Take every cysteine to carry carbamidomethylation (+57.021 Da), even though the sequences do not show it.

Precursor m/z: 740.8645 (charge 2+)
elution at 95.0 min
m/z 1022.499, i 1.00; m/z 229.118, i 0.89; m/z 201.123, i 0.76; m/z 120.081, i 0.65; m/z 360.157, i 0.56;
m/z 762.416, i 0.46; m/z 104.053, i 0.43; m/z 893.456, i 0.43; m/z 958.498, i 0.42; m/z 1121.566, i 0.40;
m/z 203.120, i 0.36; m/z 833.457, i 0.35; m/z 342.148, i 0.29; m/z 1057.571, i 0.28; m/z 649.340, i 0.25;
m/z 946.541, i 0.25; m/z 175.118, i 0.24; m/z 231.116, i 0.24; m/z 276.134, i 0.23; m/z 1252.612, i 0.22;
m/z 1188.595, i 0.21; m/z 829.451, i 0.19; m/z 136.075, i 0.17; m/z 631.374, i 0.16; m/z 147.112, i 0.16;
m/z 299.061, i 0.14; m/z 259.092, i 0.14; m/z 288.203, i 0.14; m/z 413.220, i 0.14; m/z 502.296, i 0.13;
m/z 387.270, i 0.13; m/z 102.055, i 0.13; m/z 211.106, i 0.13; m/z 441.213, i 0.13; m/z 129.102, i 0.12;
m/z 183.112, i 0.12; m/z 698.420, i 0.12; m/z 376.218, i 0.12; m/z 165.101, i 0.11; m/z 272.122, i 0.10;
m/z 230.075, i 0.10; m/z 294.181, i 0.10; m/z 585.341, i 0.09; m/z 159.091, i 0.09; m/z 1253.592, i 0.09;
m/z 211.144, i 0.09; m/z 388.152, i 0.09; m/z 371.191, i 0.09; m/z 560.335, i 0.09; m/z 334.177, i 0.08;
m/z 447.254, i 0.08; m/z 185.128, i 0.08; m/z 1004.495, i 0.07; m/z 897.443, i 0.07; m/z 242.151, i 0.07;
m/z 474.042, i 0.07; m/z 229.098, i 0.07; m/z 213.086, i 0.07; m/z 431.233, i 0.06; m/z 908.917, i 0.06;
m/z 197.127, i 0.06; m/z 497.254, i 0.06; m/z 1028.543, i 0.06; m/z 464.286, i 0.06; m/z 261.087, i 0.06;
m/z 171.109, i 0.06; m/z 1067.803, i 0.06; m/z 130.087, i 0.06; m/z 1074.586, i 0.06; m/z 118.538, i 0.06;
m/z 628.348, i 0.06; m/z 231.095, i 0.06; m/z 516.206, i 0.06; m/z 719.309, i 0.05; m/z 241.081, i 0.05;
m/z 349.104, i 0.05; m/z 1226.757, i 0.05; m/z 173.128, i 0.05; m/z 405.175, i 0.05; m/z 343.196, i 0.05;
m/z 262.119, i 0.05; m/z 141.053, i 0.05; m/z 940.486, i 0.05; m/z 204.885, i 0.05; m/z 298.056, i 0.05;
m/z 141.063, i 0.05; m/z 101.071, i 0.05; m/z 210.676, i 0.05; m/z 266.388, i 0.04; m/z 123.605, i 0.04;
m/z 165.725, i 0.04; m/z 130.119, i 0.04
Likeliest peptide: EVMVEMIM[Oxidation]DVLR
Estimated probability: 99%
Mods: oxidation on M8
Monoisotopic mass: 1479.7135 Da
Precursor error: +0.6 ppm
Bond coverage: 9 of 11
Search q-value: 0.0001
Organism: Marchantia polymorpha
Neutral mass: 1479.714 Da
Stretches of unproven order: E1-V2, I7-M8
Fragment assignments: 175.118 [y1 +R], 288.203 [y2 +L], 387.270 [y3 +V], 502.296 [y4 +D], 762.416 [y6 +IM[Oxidation]], 893.456 [y7 +M], 1022.499 [y8 +E], 1121.566 [y9 +V], 1252.612 [y10 +M], 229.118 [b2 +EV], 360.157 [b3 +M], 719.309 [b6 +VEM], 698.420 [y6-CH4SO], 958.498 [y8-CH4SO], 1004.495 [y8-H2O], 1057.571 [y9-CH4SO], 211.106 [b2-H2O], 342.148 [b3-H2O], 441.213 [b4-H2O], 102.055 [a1], 201.123 [a2], 203.120 [internal-VM-CO], 231.116 [internal-VM], 261.087 [internal-EM], 104.053 [imm M]

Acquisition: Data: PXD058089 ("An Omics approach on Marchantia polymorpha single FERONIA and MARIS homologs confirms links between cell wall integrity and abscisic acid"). Sample from Marchantia polymorpha. Experimental condition: run type: fraction series; material: thallus with rhizoids; pooled conditions: Tak-1, Tak-2, Mpfer-1, Mpmri-1; extract: strong cation exchange fractionation; fraction: SCX fraction 7. Digestion enzyme: trypsin. Spectra were acquired by HCD fragmentation; the instrument was Q Exactive Plus.